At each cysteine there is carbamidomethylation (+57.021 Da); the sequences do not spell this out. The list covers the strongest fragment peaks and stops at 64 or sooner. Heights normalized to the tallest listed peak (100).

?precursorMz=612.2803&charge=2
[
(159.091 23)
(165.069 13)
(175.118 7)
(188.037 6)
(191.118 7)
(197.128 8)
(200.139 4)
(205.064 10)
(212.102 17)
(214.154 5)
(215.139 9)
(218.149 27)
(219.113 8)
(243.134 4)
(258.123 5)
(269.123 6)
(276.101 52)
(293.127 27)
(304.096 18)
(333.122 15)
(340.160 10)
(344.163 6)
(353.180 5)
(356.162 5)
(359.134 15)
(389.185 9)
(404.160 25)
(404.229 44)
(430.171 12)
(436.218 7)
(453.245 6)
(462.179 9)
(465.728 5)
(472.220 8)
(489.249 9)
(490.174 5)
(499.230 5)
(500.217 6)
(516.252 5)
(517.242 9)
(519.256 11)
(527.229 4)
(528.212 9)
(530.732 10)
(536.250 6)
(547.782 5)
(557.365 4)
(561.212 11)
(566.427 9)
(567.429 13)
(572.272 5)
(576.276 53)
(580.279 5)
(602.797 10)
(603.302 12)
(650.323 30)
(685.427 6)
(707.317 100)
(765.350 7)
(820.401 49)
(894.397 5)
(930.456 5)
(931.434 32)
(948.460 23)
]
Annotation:
y2+ +AK: 218.149
y3+ +W: 404.229
y4+ +D: 519.256
y5+ +G: 576.276
y6+ +M: 707.317
y7+ +I: 820.401
y8+ +Q: 948.460
b3+ +AGM(+15.99): 276.101
b4+ +Q: 404.160
b5+ +I: 517.242
y2-H2O+: 200.139
y8-H2O+: 930.456
y8-NH3+: 931.434
y8-H2O++: 465.728
b3-CH4SO+: 212.102
b4-CH4SO+: 340.160
b5-CH4SO+: 453.245
b5-H2O+: 499.230
b5-NH3+: 500.217
a5+: 489.249
precursor-CH4SO++: 580.279
GM(+15.99) internal: 205.064
WA internal: 258.123
MGD internal: 304.096
GM(+15.99)Q internal: 333.122
GDW internal: 359.134
M(+15.99)QI internal: 389.185
GDWA internal: 430.171
MGDW internal: 490.174
immonium W: 159.091
Suggested sequence: AGM(+15.99)QIMGDWAK
Estimated probability: 99%
Modifications: oxidation on M3 | Precursor error: -1.2 ppm | Explained intensity: 67% | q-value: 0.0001 | Protein's organism: Pseudomonas aeruginosa | Observed mass: 1222.546 Da

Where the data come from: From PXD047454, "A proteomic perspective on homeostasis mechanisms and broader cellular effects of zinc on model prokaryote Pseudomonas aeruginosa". Taxon: Pseudomonas aeruginosa PAO1. Sample conditions: material: cells; medium: M9 minimal medium; time: 16 h (mid-log phase). The enzyme used for digestion was trypsin. The mass spectrometer was Q Exactive.